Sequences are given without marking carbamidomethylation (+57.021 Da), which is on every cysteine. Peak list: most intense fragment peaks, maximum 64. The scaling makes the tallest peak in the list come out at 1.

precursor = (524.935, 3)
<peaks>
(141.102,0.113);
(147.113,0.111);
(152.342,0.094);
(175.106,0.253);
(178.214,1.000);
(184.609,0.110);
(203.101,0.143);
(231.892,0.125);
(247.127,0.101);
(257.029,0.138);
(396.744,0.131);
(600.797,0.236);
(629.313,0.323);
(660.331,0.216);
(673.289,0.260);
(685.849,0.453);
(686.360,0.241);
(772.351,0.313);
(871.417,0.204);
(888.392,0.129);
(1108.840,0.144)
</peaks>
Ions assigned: 772.351 -> y_6 | 871.417 -> y_7 +V | 600.797 -> y_9++ +SK[GG] | 629.313 -> y_10++ +G | 685.849 -> y_11++ +L | 203.101 -> b_2 +TT | 175.106 -> a_2
Best hit: TTLGSK[GG]VVNSCHR
Est. probability: 0.99
Molecular formula: C63H109N23O22S
Theoretical neutral mass: 1571.7838 Da
Bonds covered: 5 of 12
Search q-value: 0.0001
Taxon: Homo sapiens
Precursor neutral mass: 1571.783 Da
Residues the ladder does not order: S5-K6, V8-R13

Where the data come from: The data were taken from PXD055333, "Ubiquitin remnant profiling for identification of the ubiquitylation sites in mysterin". The sample material stems from Homo sapiens. Recorded for this sample: strain: HEK293T; material: cells; genotype: mysterin RING finger and RZ finger mutant (H4014N/H4509A) overexpression; extract: K-ε-GG ubiquitin remnant peptide enrichment. Proteins were proteolysed with trypsin. MS2 spectra: HCD, acquired on Orbitrap Fusion Lumos.